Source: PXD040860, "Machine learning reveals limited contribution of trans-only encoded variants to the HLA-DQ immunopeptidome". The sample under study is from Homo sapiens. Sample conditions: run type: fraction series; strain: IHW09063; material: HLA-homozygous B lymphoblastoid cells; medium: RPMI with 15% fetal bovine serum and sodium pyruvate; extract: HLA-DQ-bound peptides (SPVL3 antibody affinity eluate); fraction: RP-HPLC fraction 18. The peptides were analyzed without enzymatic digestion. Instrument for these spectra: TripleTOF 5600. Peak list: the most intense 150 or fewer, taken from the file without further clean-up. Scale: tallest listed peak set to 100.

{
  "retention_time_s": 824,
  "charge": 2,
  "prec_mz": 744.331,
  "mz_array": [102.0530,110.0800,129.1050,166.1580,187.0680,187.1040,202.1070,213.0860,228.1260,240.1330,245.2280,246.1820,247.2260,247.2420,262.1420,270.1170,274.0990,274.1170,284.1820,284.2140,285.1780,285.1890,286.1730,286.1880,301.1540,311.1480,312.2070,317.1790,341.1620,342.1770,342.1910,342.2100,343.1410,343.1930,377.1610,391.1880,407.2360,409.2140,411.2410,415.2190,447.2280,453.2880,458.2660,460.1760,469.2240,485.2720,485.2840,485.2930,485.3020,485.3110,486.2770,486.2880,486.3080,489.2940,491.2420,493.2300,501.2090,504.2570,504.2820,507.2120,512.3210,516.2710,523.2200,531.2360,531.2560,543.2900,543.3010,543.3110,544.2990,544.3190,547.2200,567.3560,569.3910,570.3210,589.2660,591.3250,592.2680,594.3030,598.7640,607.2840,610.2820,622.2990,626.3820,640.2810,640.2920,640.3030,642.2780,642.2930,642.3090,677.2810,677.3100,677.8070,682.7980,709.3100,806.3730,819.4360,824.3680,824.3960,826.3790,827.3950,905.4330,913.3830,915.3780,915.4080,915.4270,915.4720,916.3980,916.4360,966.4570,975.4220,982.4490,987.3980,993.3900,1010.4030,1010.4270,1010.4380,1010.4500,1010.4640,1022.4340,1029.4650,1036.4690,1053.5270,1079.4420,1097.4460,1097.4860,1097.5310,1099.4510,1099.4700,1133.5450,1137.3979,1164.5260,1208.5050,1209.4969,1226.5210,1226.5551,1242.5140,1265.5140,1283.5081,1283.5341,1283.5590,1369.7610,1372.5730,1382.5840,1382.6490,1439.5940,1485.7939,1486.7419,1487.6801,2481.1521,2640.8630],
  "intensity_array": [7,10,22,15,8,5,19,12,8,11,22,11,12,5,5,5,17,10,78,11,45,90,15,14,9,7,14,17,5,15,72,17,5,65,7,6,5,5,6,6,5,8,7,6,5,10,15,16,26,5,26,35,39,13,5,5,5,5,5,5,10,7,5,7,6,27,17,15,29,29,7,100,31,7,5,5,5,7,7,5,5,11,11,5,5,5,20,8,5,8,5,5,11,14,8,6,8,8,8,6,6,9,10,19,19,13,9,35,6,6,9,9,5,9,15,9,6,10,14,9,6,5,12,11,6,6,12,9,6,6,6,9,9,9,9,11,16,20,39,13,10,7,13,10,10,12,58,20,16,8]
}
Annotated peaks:
262.1420 y3+
391.1880 y4+
1079.4420 y10+
523.2200 b5+
622.2990 b6+
709.3100 b7+
824.3680 b8+
1010.4380 b9+
1097.4460 b10+
1226.5210 b11+
1283.5341 b12+
642.2780 b12++
1382.5840 b13+
187.1040 y2-H2O+
806.3730 b8-H2O+
993.3900 b9-NH3+
1208.5050 b11-H2O+
1209.4969 b11-NH3+
1265.5140 b12-H2O+
682.7980 b13-H2O++
594.3030 a6+
982.4490 a9+
102.0530 E immonium
Best match: SPHSNVSDWSEGVS
Conf.: probable
Modified residues: none
Matched intensity: 12%
Cleavages seen: 10 of 13
Taxon: Homo sapiens
Measured neutral mass: 1486.647 Da